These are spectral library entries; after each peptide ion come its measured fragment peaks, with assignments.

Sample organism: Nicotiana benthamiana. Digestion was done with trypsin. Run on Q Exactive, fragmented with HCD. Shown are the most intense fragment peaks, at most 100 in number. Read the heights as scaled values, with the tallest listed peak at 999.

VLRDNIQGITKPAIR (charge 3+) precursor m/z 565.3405
	[869.474, 999]
	[586.332, 636]
	[456.294, 613] y4
	[260.197, 601]
	[685.435, 457] y6
	[175.119, 399] y1
	[740.434, 389]
	[627.346, 376]
	[896.493, 337] b8
	[855.542, 310] y8
	[733.408, 301] y13-NH3++ 13C
	[732.909, 300] y13-NH3++
	[201.123, 263]
	[982.560, 258]
	[199.180, 244]
	[173.129, 232]
	[787.365, 230]
	[213.160, 229] b2
	[582.775, 216]
	[371.228, 212]
	[983.581, 202]
	[902.462, 199]
	[711.418, 192] b6
	[598.335, 189] b5
	[715.386, 183]
	[258.144, 182]
	[1094.587, 175]
	[569.355, 167]
	[568.347, 165]
	[546.757, 165]
	[200.140, 162]
	[342.214, 160] y3-NH3
	[185.165, 155] a2
	[689.398, 150]
	[489.284, 148]
	[230.151, 146]
	[227.177, 145]
	[228.135, 145]
	[841.486, 142]
	[159.092, 142]
	[544.329, 140]
	[274.124, 128]
	[177.112, 127]
	[547.800, 123]
	[604.342, 121]
	[293.671, 118]
	[240.135, 115]
	[155.082, 114]
	[482.797, 113]
	[697.371, 111]
	[584.397, 111] y5
	[839.483, 111] b7
	[954.572, 110]
	[683.424, 108] a6
	[559.673, 105] parent-NH3+++
	[1009.589, 103] b9
	[215.140, 101]
	[981.588, 101] a9
	[171.114, 99]
	[931.532, 98]
	[183.113, 97]
	[197.129, 96]
	[1095.605, 93]
	[651.390, 91]
	[242.186, 90]
	[667.772, 89]
	[320.128, 87]
	[173.092, 87]
	[243.134, 87]
	[464.237, 87]
	[903.478, 86]
	[631.757, 85]
	[440.842, 85]
	[514.271, 84]
	[494.304, 83]
	[570.347, 78]
	[755.432, 77]
	[229.119, 76]
	[556.334, 75]
	[182.130, 74]
	[235.108, 74]
	[667.267, 73]
	[159.112, 73]
	[244.166, 72]
	[1017.483, 72]
	[666.302, 71]
	[249.125, 70]
	[315.169, 70]
	[157.134, 69]
	[272.172, 68]
	[186.088, 68]
	[901.466, 67]
	[211.145, 67]
	[210.124, 66]
	[159.077, 66]
	[1207.675, 66]
	[187.145, 65]
	[870.643, 65]
	[158.092, 64] y1-NH3
	[515.341, 64]
Confidence in the match: 0.99